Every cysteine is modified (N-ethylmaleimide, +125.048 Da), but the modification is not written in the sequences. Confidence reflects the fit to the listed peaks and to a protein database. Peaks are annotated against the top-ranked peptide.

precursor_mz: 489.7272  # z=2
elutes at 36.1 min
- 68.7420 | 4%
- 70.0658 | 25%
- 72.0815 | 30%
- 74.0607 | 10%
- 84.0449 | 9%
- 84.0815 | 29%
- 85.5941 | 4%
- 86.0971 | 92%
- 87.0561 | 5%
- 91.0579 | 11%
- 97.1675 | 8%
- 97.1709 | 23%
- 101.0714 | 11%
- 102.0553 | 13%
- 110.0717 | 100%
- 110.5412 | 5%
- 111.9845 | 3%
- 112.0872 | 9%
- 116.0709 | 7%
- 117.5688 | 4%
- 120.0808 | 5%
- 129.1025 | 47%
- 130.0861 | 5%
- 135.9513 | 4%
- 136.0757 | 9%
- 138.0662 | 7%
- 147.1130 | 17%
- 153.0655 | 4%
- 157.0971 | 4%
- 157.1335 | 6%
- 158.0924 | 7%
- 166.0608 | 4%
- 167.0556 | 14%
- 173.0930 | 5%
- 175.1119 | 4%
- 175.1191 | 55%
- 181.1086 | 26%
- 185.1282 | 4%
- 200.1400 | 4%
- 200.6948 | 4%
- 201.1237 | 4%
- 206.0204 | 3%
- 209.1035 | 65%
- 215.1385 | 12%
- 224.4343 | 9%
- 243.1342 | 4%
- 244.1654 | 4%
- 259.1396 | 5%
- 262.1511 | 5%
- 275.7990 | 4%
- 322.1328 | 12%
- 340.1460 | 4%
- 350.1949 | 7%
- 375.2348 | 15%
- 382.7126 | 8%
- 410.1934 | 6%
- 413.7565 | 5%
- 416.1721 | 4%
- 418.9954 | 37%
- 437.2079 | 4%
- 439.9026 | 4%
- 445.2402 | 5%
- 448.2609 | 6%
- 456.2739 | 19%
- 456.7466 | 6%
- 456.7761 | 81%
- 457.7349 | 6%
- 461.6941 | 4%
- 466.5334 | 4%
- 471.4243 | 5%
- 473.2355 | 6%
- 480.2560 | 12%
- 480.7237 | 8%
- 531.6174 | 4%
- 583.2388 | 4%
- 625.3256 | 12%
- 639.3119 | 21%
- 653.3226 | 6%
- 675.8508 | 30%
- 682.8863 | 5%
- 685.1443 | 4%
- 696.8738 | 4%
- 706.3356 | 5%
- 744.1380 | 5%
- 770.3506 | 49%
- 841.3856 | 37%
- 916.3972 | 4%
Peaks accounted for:
- 72.0815: imm V
- 110.0717: imm H
- 112.0872: imm R-NH3
- 136.0757: imm Y
- 158.0924: y1-NH3
- 175.1191: y1
- 181.1086: a2
- 209.1035: b2
- 322.1328: b3-H2O
- 340.1460: b3
- 480.7237: p-H2O 2+
- 639.3119: y5
- 770.3506: y6
- 841.3856: y7
Best match: HAMSVYDR, probable
Chemical formula: C41H63N13O13S
Precursor mass error: +1.0 ppm
Share of listed intensity explained: 36%
Bonds covered: 4 of 7
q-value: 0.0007
Source protein: Pre-mRNA-splicing factor syf1 homolog (fand, A1Z9G2)
Stretches of unproven order: S4-D7

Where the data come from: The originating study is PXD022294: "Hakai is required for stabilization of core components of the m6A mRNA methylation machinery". The sample originates from Drosophila melanogaster. Experimental condition: strain: S2R+; material: cells; genotype: control knockdown (lacZ dsRNA). For digestion, trypsin was used. The spectra come from Q Exactive Plus, and fragmentation was by HCD.